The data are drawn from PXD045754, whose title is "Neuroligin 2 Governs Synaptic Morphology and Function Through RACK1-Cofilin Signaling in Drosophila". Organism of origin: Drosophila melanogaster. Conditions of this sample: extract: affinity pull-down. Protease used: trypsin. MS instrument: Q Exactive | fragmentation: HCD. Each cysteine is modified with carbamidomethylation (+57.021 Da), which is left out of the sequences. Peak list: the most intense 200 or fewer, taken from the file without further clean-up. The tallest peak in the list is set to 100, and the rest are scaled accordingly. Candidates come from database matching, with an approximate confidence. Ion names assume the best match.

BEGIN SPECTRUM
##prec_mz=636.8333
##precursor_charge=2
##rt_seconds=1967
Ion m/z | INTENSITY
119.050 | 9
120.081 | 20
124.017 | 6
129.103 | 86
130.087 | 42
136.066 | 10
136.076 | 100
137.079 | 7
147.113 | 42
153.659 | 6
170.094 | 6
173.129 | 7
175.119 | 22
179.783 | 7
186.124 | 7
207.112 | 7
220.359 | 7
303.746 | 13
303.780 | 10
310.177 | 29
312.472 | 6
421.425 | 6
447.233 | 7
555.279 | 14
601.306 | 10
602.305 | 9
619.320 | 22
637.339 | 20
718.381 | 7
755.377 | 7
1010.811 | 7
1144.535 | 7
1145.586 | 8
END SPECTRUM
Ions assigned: 147.113 y(1) +K, 310.177 y(2) +Y, 555.279 y(5) +SSA, 186.124 b(2) +KG, 447.233 b(5) +GGF, 619.320 b(7) +AT, 718.381 b(8) +V, 129.103 y(1)-H2O, 130.087 y(1)-NH3, 601.306 b(7)-H2O, 120.081 imm. F, 136.076 imm. Y, 137.079 imm. Y isotope
First choice: KGGGFATVSSAYK
Assignment confidence: 99%
Next best: none
Precursor mass error: +0.8 ppm